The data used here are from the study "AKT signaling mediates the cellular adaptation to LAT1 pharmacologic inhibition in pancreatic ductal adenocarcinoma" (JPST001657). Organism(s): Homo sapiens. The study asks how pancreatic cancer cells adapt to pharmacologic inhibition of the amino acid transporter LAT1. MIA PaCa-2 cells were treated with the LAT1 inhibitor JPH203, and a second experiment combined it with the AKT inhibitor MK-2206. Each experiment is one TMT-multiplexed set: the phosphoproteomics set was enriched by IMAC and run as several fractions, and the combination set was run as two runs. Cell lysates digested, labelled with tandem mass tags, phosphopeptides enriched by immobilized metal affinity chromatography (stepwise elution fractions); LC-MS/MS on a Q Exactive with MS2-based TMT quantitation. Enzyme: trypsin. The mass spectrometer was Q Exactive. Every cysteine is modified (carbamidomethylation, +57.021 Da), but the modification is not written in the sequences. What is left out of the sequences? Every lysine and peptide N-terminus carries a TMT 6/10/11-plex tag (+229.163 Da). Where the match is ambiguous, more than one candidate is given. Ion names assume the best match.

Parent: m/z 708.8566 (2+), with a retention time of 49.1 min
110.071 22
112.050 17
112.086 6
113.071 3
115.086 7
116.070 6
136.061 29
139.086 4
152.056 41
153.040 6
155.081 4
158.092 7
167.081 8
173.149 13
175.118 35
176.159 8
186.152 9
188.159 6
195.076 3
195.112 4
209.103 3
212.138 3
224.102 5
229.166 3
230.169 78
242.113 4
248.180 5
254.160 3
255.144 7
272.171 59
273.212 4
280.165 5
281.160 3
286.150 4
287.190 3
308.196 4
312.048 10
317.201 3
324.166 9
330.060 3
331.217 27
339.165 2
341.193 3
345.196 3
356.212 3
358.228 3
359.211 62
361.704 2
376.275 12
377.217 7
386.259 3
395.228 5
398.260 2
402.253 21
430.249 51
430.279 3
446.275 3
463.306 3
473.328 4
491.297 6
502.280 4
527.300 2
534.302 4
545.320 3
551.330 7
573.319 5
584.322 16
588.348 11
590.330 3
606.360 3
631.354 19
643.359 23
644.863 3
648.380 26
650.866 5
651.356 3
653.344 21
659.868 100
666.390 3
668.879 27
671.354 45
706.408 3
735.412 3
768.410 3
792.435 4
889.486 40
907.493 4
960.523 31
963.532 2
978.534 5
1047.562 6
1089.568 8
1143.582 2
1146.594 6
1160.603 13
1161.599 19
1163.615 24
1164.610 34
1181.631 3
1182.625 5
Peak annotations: 175.118 (y(1)), 272.171 (y(2)), 359.211 (b(1)), 430.249 (b(2)), 527.300 (b(3)), 584.322 (b(4)), 671.354 (b(5)), 768.410 (b(6)), 978.534 (b(8)), 158.092 (y(1)-NH3), 254.160 (y(2)-H2O), 255.144 (y(2)-NH3), 341.193 (y(3)-H3PO4), 551.330 (y(5)-H3PO4), 648.380 (y(6)-H3PO4), 735.412 (y(7)-H3PO4), 792.435 (y(8)-H3PO4), 889.486 (y(9)-H3PO4), 653.344 (b(5)-H2O), 960.523 (b(8)-H2O), 1047.562 (b(9)-H3PO4), 331.217 (a(1)), 402.253 (a(2)), 643.359 (a(5)), 659.868 (parent-H3PO4^2), 155.081 (int(PG)), 195.112 (int(PP)), 224.102 (int(PGS-H2O)), 242.113 (int(PGS)), 308.196 (int(PPL)), 339.165 (int(PGSP)), 395.228 (int(SPPL)), 112.086 (imm R-NH3), 230.169 (cleaved tag)
First choice: EAPGSPPLS(ph)PR
ID confidence: near certain, 99%
Mods: phosphorylation on S9
Formula: C56[13C]4H99N15[15N]O21P
Monoisotopic mass: 1415.7013 Da
Precursor error: -1.9 ppm
Backbone bonds with an ion: 9 of 10
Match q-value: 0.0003
Source protein: B-cell CLL/lymphoma 9-like protein (BCL9L, Q86UU0)
Species: Homo sapiens
Precursor neutral mass: 1415.699 Da
Residues the ladder does not order: P7-L8